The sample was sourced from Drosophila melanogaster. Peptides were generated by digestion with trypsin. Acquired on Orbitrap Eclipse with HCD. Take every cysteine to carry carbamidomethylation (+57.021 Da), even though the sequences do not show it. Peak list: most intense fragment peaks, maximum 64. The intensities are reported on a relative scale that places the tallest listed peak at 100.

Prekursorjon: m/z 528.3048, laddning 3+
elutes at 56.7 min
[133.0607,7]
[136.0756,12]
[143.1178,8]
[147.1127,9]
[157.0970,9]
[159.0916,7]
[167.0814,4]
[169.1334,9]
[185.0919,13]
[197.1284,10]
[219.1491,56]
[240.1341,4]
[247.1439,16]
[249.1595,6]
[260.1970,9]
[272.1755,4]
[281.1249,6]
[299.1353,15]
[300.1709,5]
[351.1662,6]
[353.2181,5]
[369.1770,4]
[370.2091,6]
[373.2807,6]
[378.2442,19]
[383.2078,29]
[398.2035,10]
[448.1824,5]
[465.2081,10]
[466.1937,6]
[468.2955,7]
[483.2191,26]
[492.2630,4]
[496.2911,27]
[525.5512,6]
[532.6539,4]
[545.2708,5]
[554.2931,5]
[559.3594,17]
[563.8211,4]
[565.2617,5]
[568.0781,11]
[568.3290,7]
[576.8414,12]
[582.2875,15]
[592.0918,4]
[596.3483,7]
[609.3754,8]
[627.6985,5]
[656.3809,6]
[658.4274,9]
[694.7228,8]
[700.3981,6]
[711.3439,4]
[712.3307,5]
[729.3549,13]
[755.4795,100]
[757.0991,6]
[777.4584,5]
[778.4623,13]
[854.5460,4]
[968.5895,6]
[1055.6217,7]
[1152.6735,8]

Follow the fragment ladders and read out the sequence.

The precursor has m/z 528.3048 and charge 3+, which gives a neutral mass of 1581.893 Da.

Start at 19.018 (water plus a proton) and follow the y series from the C-terminus:
y1 147.1127: +128.0949 = K
y2 260.1970: +113.0843 = L/I
y3 373.2807: +113.0837 = L/I
y4 559.3594: +186.0787 = W
y5 658.4274: +99.0680 = V
y6 755.4795: +97.0521 = P
y7 854.5460: +99.0665 = V
y8 968.5895: +114.0435 = N
y9 1055.6217: +87.0322 = S
y10 1152.6735: +97.0518 = P
From the last y ion up to MH+: 430.23 = an unassigned stretch

Starting from a proton (1.007), the b series reads from the N-terminus:
b2 247.1439: +246.1366 = perhaps F + V (order unknown)
b? 729.3549: +482.2110 = an unassigned stretch

Across the two ladders, b 247.1439 to the complement of y 1152.6735: 184.09 = perhaps P + S (order unknown)

Putting the steps together: [246.1366][184.09]PSNVPVWLLK. This is not a full sequence. I and L are not distinguished.

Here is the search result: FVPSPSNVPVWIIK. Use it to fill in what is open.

246.1366 Da is FV, whose residues add up to 246.137.
184.09 Da is PS, whose residues add up to 184.085.
The peptide's calculated mass is 1581.892 Da.

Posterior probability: 99%
Labelled peaks: 755.4795 y6, 219.1491 a2, 383.2078 internal-PVW, 496.2911 internal-PVWI, 483.2191 internal-PSPSN, 378.2442 y6 2+, 559.3594 y4, 247.1439 b2, 299.1353 internal-PSN, 582.2875 internal-PSPSNV, 185.0919 internal-PS, 729.3549 b7, 576.8414 y10 2+, 197.1284 internal-VP, 398.2035 internal-PSNV, 260.1970 y2, 157.0970 internal-PS-CO, 169.1334 internal-VP-CO, 147.1127 y1, 658.4274 y5, 1152.6735 y10, 609.3754 internal-PVWII, 1055.6217 y9, 159.0916 imm W, 568.3290 y10-NH3 2+, 281.1249 internal-PSN-H2O, 373.2807 y3, 968.5895 y8, 300.1709 internal-WI, 712.3307 b7-NH3, 167.0814 internal-PS-H2O, 854.5460 y7, 711.3439 b7-H2O, 272.1755 internal-WI-CO, 369.1770 internal-PSPS